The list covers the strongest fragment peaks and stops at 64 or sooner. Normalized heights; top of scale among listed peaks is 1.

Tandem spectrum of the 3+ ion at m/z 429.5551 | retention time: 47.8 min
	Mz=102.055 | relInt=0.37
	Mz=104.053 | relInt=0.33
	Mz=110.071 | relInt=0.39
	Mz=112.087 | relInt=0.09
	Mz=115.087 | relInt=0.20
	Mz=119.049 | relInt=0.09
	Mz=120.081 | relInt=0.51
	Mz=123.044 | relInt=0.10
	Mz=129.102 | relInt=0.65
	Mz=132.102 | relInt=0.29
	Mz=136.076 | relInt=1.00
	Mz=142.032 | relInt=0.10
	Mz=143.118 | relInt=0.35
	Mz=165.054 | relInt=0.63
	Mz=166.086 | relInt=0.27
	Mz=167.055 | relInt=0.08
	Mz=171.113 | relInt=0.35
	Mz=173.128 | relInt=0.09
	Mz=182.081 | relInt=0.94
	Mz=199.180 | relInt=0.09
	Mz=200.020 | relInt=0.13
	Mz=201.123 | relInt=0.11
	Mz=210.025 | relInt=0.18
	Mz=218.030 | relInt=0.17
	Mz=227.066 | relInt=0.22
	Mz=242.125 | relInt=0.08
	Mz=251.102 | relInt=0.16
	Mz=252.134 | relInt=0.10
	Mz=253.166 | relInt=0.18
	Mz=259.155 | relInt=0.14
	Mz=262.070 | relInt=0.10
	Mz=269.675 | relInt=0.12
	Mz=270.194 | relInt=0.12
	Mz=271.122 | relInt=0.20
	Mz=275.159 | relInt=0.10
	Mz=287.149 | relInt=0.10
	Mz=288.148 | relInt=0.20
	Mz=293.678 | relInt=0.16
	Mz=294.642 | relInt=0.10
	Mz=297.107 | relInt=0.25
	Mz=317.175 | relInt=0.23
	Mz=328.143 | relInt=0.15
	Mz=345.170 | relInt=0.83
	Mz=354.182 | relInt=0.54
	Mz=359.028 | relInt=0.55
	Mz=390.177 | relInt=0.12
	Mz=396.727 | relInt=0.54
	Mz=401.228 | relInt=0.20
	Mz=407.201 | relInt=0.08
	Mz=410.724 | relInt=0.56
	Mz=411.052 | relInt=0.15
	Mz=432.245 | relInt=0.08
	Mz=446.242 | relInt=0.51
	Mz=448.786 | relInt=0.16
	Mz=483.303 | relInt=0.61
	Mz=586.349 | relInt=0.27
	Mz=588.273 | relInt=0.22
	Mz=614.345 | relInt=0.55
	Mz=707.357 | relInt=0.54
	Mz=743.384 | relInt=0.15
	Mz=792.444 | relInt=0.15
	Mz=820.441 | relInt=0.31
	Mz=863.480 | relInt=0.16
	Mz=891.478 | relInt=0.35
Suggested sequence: HRVAGEGLAVDY
Est. probability: 90%
Not ruled out: -
Elemental formula: C56H87N17O18 | Theoretical neutral mass: 1285.6415 Da | Bond coverage: 5 of 11 | Protein match: AP-3 complex subunit beta-2 (AP3B2, Q13367) | Residues: 864-875 | Observed mass: 1285.643 Da
Peak assignments: {"182.081": "y1", "297.107": "y2", "707.357": "b7", "354.182": "b7++", "820.441": "b8", "410.724": "b8++", "891.478": "b9", "446.242": "b9++", "792.444": "a8", "863.480": "a9", "102.055": "E immonium", "110.071": "H immonium", "112.087": "R-NH3 immonium", "136.076": "Y immonium"}

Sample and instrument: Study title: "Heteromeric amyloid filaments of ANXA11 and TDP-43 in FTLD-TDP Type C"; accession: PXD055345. The sample was taken from Homo sapiens. Conditions of this sample: material: prefrontal cortex, sarkosyl-insoluble filament extract; clinical group: FTLD-TDP type C; extract: sarkosyl-insoluble, chymotrypsin digest; fraction: 3. Enzymatic digestion was performed using chymotrypsin. Spectra were recorded on Q Exactive Plus using HCD fragmentation.